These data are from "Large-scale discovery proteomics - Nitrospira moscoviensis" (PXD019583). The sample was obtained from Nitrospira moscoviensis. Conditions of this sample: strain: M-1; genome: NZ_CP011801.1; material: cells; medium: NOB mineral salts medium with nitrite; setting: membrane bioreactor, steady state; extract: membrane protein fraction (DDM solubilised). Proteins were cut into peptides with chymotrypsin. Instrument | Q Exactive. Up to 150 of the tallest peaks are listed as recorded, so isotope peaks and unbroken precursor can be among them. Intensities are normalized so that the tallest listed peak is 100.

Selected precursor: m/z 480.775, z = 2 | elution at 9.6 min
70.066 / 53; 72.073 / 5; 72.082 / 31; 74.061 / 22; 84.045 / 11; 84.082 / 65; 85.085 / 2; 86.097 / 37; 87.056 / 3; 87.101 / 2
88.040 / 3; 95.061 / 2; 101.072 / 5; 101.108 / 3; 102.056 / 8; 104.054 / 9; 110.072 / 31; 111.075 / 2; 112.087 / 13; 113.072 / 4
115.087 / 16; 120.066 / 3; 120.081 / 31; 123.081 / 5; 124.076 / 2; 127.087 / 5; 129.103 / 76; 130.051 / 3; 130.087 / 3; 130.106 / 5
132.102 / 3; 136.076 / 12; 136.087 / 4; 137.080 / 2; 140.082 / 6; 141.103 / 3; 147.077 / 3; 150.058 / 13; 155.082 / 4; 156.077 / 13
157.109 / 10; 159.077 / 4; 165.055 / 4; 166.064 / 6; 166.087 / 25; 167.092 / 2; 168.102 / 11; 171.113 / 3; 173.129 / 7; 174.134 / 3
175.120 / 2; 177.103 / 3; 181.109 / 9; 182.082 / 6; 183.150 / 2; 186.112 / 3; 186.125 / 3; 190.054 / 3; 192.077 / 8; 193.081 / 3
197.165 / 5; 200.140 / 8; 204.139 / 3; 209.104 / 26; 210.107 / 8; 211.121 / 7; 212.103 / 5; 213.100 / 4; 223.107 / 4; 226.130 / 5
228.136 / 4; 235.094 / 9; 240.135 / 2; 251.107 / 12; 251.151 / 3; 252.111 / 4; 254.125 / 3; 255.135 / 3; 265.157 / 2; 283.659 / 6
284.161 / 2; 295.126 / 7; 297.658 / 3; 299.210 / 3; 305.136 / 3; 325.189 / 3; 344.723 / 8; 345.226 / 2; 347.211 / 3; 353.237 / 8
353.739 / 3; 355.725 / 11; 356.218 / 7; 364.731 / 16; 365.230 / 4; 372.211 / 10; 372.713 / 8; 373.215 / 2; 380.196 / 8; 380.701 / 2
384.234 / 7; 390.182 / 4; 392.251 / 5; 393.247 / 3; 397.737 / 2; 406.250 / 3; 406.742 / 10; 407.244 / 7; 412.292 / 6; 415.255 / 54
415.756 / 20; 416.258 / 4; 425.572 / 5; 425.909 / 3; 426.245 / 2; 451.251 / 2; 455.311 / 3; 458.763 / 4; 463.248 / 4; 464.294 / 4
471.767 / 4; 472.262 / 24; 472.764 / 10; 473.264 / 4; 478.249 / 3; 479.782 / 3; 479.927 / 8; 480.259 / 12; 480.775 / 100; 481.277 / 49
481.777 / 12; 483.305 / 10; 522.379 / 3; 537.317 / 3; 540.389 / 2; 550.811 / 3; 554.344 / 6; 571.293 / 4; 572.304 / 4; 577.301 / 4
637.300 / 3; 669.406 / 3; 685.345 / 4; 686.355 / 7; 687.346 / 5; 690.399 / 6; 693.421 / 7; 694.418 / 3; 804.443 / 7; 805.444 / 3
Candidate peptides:
  RNLVARTM (0.98)
Elemental formula: C39H73N15O11S
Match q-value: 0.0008
Protein's organism: Nitrospira moscoviensis
Neutral mass: 959.535 Da
Specificity: one end was not made by the enzyme
Order not fixed by the main ion series: none
Peak assignments:
150.058 y1
251.107 y2
478.249 y4
690.399 y6
804.443 y7
384.234 b3
483.305 b4
554.344 b5
355.725 b6++
406.250 b7++
390.182 y3-NH3
254.125 b2-NH3
537.317 b5-NH3
693.421 b6-NH3
347.211 b6-NH3++
397.737 b7-NH3++
455.311 a4
471.767 parent-H2O++
472.262 parent-NH3++
480.775 parent++
72.082 imm. V
74.061 imm. T
86.097 imm. L/I
87.056 imm. N
104.054 imm. M
112.087 imm. R-NH3
87.101 imm. L/I 13C
252.111 y2 13C
472.764 parent-NH3++ 13C
473.264 parent-NH3++ 13C2
481.277 parent++ 13C
481.777 parent++ 13C2
805.444 y7 13C